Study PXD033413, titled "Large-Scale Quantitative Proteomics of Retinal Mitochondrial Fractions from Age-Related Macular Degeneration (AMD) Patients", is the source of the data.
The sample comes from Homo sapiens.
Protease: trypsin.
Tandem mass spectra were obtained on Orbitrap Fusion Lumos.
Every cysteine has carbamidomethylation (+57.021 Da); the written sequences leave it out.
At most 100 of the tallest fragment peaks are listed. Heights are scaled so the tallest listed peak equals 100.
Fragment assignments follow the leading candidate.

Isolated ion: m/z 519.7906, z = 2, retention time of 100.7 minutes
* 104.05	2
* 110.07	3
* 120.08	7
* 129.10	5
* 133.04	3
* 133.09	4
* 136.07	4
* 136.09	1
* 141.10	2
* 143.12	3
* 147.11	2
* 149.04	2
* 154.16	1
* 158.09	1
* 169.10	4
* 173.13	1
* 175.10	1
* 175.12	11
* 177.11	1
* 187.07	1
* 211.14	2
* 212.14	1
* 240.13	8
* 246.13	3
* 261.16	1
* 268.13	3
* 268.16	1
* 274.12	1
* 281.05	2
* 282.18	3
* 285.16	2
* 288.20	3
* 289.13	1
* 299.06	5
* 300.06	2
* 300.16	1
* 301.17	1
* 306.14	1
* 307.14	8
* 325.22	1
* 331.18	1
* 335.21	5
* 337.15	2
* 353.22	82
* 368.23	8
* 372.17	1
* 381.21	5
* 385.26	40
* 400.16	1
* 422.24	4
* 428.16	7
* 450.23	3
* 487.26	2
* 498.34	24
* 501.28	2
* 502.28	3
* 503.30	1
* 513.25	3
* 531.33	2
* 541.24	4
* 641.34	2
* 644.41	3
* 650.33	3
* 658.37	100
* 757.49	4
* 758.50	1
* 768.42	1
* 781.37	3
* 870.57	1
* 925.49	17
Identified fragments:
  175.12 y1 +R
  288.20 y2 +L
  385.26 y3 +P
  498.34 y4 +I
  658.37 y5 +C
  925.49 y8 +D[-18.0106]GL
  268.13 b3 +LD[-18.0106]G
  381.21 b4 +L
  541.24 b5 +C
  158.09 y1-NH3
  368.23 y3-NH3
  641.34 y5-NH3
  240.13 a3
  353.22 a4
  513.25 a5
  211.14 internal IP
  246.13 internal LC-CO
  274.12 internal LC
  428.16 internal D[-18.0106]GLC
  133.04 immonium C(cam)
Likeliest peptide: LD[-18.0106]GLCIPLR
Confidence in the match: 85%
Mods: dehydration on D2 | Chemical formula: C46H79N13O12S | Calculated monoisotopic mass: 1037.5692 Da | Precursor error: -2.4 ppm | Explained intensity: 73% | Bonds covered: 7 of 8 | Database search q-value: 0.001 | Taxon: Homo sapiens | Observed mass: 1037.567 Da